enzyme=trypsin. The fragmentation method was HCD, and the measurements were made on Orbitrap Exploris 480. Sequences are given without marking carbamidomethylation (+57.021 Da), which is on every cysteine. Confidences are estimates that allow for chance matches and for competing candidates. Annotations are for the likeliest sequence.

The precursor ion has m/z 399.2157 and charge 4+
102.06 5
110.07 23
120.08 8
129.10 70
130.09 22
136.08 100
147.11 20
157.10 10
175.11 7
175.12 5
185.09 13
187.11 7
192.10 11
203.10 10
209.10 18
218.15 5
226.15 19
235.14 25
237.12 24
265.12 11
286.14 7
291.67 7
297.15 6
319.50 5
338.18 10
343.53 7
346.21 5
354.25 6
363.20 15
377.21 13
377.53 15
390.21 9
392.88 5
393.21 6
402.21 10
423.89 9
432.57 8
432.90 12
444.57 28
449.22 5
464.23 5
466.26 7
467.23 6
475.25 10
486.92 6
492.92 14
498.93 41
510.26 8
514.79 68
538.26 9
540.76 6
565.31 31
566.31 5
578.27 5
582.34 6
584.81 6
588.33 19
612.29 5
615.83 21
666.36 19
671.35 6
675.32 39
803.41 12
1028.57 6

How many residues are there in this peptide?
14 residues long.

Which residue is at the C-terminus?
Arginine [R].

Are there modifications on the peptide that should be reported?
No.

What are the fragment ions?
175.12 y1+ | 464.23 y4+ | 578.27 y5+ | 675.32 y6+ | 803.41 y7+ | 402.21 y7++ | 466.26 y8++ | 1028.57 y9+ | 514.79 y9++ | 343.53 y9+++ | 565.31 y10++ | 377.21 y10+++ | 615.83 y11++ | 666.36 y12++ | 444.57 y12+++ | 498.93 y13+++ | 393.21 y7-H2O++ | 235.14 a2+ | 175.11 internal-TT-CO | 185.09 internal-TT-H2O | 203.10 internal-TT | 226.15 internal-PK | 237.12 internal-YT-CO | 265.12 internal-YT | 354.25 internal-PKK | 136.08 imm(Y)

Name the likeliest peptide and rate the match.
VYTTTPKKPNSAMR
Confidence: 0.99